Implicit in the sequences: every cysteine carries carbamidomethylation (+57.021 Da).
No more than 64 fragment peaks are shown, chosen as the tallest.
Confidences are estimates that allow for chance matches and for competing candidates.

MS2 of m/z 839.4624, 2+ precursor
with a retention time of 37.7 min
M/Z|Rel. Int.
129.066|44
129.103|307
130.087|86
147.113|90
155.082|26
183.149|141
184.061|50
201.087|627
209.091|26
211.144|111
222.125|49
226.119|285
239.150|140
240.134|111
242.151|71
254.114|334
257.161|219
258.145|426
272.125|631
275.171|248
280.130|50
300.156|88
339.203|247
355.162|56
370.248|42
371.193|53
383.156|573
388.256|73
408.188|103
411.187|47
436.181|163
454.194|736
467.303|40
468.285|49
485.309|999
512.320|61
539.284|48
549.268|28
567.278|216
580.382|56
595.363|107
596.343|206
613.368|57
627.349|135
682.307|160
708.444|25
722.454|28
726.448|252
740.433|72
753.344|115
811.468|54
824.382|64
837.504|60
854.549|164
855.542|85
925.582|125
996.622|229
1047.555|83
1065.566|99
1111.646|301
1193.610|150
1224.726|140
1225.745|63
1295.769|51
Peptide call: (pyro)-QAAEALDAAKLKQPIQ, 55% / (pyro)-QAAEALDAAKKLQPIQ, 20%
Measured neutral mass: 1676.910 Da
Labelled peaks (first sequence): 129.066 y1-H2O | 155.082 a2 | 183.149 internal PI-CO | 201.087 internal AE | 211.144 internal PI | 226.119 a3 | 242.151 y2-H2O | 254.114 b3 | 257.161 internal KQ | 272.125 internal AAE | 300.156 internal ALD | 339.203 y3-H2O | 355.162 a4 | 370.248 internal LKQ | 371.193 internal ALDA | 383.156 b4 | 436.181 b5-H2O | 454.194 b5 | 539.284 a6 | 549.268 b6-H2O | 567.278 b6 | 596.343 y5-NH3 | 613.368 y5 | 682.307 b7 | 726.448 y6 | 753.344 b8 | 824.382 b9 | 854.549 y7 | 925.582 y8 | 996.622 y9 | 1047.555 b11-H2O | 1065.566 b11 | 1111.646 y10 | 1224.726 y11 | 1295.769 y12

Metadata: The sample was obtained from Homo sapiens. Fragmentation type: HCD.